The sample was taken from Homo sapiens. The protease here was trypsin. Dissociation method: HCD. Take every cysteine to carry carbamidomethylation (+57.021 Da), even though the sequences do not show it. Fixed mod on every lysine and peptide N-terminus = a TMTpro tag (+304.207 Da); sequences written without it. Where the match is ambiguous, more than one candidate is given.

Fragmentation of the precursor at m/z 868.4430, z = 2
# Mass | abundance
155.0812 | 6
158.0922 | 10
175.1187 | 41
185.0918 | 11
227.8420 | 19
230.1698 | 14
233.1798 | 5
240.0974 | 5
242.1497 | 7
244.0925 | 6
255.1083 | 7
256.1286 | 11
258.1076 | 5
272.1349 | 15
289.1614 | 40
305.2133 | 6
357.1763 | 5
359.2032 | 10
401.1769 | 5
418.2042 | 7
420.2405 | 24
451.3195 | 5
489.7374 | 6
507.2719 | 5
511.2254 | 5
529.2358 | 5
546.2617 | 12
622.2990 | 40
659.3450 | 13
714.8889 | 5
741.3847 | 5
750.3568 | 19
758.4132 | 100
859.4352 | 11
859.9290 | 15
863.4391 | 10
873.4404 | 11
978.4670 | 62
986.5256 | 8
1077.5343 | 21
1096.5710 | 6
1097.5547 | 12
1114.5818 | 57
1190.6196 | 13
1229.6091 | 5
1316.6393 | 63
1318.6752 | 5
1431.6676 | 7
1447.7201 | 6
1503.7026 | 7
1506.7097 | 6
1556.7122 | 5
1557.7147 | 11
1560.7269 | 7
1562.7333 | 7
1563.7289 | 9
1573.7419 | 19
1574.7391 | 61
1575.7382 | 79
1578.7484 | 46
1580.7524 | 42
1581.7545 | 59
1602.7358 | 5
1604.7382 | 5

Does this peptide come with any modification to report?
No reportable modification.

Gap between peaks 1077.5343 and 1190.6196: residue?
The peaks are 113.0853 apart, matching leucine or isoleucine (L/I) with residue mass 113.0841.

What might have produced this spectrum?
1) DSDQLDVIQENR, 0.99

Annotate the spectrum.
y6 758.4132
y11 1316.6393
b6 978.4670
y9 1114.5818
y1 175.1187
y2 289.1614
b3 622.2990
b1 420.2405
b7 1077.5343
b4 750.3568
parent-17^2 859.9290
y2-17 272.1349
y5 659.3450
b8 1190.6196
y4 546.2617
y9-17 1097.5547
parent-18^2 859.4352
y7 873.4404
y1-17 158.0922
b5 863.4391
y8 986.5256
y3 418.2042
internal-QL 242.1497
whole tag 305.2133
b10 1447.7201
internal-DQ 244.0925
y9-18 1096.5710
internal-QE 258.1076
b9 1318.6752
y4-17 529.2358
y10 1229.6091
b2 507.2719
internal-QE-18 240.0974
internal-DQL 357.1763
y3-17 401.1769
y6-17 741.3847

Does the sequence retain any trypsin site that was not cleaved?
It has none.